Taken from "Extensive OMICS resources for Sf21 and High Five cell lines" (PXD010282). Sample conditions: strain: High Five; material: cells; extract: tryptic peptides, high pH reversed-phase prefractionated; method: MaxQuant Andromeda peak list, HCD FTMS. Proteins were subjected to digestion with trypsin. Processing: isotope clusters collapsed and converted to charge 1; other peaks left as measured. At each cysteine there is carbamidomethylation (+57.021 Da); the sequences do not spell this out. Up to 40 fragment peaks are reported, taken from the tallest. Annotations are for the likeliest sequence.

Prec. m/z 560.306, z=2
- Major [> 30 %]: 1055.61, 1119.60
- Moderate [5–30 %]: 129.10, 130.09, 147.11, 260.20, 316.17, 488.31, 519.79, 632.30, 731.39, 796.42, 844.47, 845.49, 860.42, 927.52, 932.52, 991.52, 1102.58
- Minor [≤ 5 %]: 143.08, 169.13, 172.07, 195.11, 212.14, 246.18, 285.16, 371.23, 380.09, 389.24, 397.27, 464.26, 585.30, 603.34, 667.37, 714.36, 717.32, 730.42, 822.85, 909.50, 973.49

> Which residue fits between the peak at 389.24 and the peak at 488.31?
Observed 99.07, residue mass 99.07, matched to valine (V).

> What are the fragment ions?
{"147.11": "y1 +K", "260.20": "y2 +L", "389.24": "y3 +E", "488.31": "y4 +V", "603.34": "y5 +D", "844.47": "y7 +IQ", "991.52": "y8 +M[+15.9949]", "632.30": "b5", "731.39": "b6 +V", "860.42": "b7 +E", "973.49": "b8 +L", "129.10": "y1-H2O", "130.09": "y1-NH3", "371.23": "y3-H2O", "927.52": "y8-CH4SO", "212.14": "b2-CH4SO", "714.36": "b6-NH3", "796.42": "b7-CH4SO", "909.50": "b8-CH4SO", "1119.60": "precursor"}

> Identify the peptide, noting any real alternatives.
1. KM[+15.9949]IQDVELK (secure)

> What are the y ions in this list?
y1, y2, y3, y4, y5, y7 and y8.

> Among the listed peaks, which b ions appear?
b5, b6, b7 and b8.

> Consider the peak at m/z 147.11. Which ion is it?
The ion observed at m/z 147.11 is y1. It represents the last residue (K), charge 1+.

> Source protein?
glutamate synthase (NADH) (LOC113502498, A0A7E5WIC2, Trichoplusia ni), residues 416 to 424.